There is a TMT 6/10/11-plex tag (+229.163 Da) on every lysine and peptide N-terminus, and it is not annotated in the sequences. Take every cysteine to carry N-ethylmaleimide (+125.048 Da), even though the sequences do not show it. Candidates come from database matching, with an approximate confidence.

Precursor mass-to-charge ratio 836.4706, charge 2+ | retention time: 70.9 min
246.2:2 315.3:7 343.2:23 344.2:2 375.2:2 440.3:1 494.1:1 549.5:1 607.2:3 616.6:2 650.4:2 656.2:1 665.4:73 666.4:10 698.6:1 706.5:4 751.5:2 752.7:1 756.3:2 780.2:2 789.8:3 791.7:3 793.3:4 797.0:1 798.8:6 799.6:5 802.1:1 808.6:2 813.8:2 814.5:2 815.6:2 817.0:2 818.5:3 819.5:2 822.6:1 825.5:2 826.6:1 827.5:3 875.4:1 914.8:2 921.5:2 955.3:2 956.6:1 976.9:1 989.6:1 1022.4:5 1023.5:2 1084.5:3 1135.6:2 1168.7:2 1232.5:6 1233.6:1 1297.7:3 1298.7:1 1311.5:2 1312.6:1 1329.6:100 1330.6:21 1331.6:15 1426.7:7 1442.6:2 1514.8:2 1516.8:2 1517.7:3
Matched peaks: 1329.6 is y12, 665.4 is y12^2, 343.2 is b1, 1330.6 is y12+i, 315.3 is a1, 1426.7 is b11, 1232.5 is y11, 1022.4 is y9, 793.3 is y7, 1297.7 is b10, 827.5 is precursor-H2O^2, 1311.5 is y12-H2O, 650.4 is b4, 751.5 is b5, 1168.7 is b9, 1023.5 is y9+i, 1298.7 is b10+i, 1233.6 is y11+i
Putative peptide: LPPITQFAAEEAR (prob. 99%)
Monoisotopic mass: 1670.9195 Da
Mass error: +4.3 ppm
Share of listed intensity explained: 70%
Cleavages seen: 8 of 12
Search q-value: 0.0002
Taxon: Mus musculus
Order not shown by the fragments: P3-I4, F7-A9, A12-R13

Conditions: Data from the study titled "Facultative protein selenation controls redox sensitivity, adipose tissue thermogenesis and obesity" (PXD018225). The sample was sourced from Mus musculus. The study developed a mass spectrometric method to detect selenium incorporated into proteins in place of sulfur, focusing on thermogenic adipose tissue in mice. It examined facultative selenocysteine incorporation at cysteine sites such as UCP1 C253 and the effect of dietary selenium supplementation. Protease for the digest: trypsin. The mass spectrometer used was LTQ Orbitrap Velos, with CID as the fragmentation method. Fragment masses are of low resolution, good to about 0.5 m/z.